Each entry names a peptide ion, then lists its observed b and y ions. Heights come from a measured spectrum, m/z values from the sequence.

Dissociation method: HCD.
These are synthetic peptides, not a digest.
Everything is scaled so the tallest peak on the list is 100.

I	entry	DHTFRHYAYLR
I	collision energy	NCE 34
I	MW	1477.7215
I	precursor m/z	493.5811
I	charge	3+
# mz I Annotation
175.119 34 y1+
251.108 2 b4++
253.093 66 b2+
288.203 4 y2+
329.159 3 b5++
354.141 5 b3+
397.688 5 b6++
411.716 9 y6++
451.266 12 y3+
479.220 3 b7++
489.767 6 y7++
514.738 5 b8++
522.303 21 y4+
563.301 35 y8++
613.825 100 y9++
657.310 3 b5+
685.367 13 y5+
794.369 2 b6+
822.426 6 y6+

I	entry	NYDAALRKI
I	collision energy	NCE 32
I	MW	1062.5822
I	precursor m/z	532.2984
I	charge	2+
# mz I Annotation
132.102 2 y1+
260.197 3 y2+
278.114 19 b2+
300.713 1 y5++
336.232 5 y6++
393.140 11 b3+
393.745 6 y7++
416.298 6 y3+
464.178 3 b4+
475.277 14 y8++
529.382 13 y4+
535.215 2 b5+
600.419 22 y5+
671.456 46 y6+
786.483 100 y7+
804.400 3 b7+
932.495 1 b8+
949.547 7 y8+

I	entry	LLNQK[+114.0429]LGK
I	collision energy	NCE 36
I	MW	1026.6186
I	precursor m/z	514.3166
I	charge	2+
# mz I Annotation
147.113 19 y1+
204.134 41 y2+
227.175 34 b2+
317.218 29 y3+
341.218 5 b3+
457.775 3 y7++
559.356 41 y4+
687.415 25 y5+
711.415 7 b5+
801.458 100 y6+
914.542 35 y7+

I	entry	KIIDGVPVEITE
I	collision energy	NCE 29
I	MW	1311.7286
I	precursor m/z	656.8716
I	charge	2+
# mz I Annotation
148.060 24 y1+
242.186 2 b2+
249.108 100 y2+
355.270 4 b3+
362.192 3 y3+
362.224 7 b7++
411.758 2 b8++
470.297 8 b4+
476.279 11 b9++
491.235 3 y4+
527.319 1 b5+
532.821 2 b10++
583.345 16 b11++
626.387 72 b6+
687.356 30 y6+
723.440 2 b7+
822.508 18 b8+
951.551 69 b9+
1064.635 39 b10+
1165.683 4 b11+

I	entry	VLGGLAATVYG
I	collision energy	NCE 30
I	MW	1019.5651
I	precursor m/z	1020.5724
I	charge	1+
# mz I Annotation
213.160 18 b2+
239.103 35 y2+
327.203 92 b4+
439.219 10 y4+
440.287 77 b5+
511.324 100 b6+
582.361 58 b7+
683.409 52 b8+
782.477 20 b9+
945.540 10 b10+

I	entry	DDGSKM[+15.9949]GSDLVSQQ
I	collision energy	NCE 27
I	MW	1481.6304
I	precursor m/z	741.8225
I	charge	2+
# mz I Annotation
147.076 100 y1+
231.061 4 b2+
275.135 31 y2+
288.083 4 b3+
362.167 93 y3+
375.115 6 b4+
455.166 6 b9++
461.235 14 y4+
503.210 9 b5+
511.708 21 b10++
561.243 15 b11++
574.320 4 y5+
604.759 10 b12++
626.796 3 y12++
650.245 11 b6+
668.788 6 b13++
707.266 4 b7+
794.299 7 b8+
833.400 2 y8+
909.325 25 b9+
980.435 4 y9+
1022.410 43 b10+
1108.530 4 y10+
1121.478 73 b11+
1208.510 16 b12+
1336.568 10 b13+

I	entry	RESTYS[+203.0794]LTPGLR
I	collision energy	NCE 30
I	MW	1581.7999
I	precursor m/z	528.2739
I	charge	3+
# mz I Annotation
175.119 22 y1+
221.642 21 y4++
272.166 6 y5++
345.224 4 y3+
442.277 100 y4+
474.231 3 b4+
543.325 31 y5+
637.294 10 b5+
656.409 11 y6+
927.405 12 b6+
1040.490 9 b7+

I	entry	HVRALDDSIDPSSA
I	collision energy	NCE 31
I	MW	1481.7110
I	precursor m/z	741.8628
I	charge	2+
# mz I Annotation
177.087 10 y2+
237.135 3 b2+
264.119 6 y3+
361.172 52 y4+
393.236 3 b3+
404.209 4 b7++
447.725 8 b8++
476.199 11 y5+
504.267 2 b9++
561.781 57 b10++
577.357 3 b5+
610.307 6 b11++
653.823 6 b12++
692.384 10 b6+
697.339 3 b13++
807.411 14 b7+
894.443 9 b8+
1007.527 19 b9+
1122.554 100 b10+
1246.591 3 y12+